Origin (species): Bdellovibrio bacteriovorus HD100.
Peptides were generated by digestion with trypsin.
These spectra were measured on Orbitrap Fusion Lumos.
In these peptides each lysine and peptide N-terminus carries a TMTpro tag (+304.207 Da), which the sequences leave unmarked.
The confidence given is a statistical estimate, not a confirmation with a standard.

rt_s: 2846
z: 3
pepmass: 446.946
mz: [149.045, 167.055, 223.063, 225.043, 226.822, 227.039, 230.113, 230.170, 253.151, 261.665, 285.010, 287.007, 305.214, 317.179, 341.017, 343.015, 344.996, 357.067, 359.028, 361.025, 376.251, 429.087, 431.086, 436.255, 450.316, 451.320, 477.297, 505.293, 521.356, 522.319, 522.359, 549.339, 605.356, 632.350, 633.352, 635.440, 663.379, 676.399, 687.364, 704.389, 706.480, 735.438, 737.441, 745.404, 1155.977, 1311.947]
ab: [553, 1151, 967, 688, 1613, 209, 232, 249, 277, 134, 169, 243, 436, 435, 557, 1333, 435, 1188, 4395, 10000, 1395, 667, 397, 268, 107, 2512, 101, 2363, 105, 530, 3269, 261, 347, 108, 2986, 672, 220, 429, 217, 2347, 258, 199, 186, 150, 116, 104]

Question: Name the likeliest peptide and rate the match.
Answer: AEQALAK
Confidence: 99%

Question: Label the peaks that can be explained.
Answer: whole tag at 305.21, b1 at 376.25, y1 at 451.32, a2 at 477.30, b2 at 505.29, y2 at 522.36, a3 at 605.36, b3 at 633.35, y3 at 635.44, a4 at 676.40, b4-NH3 at 687.36, b4 at 704.39, y4 at 706.48

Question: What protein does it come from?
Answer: Glutamate--tRNA ligase (gltX, Q6MKR6), residues 483 to 489.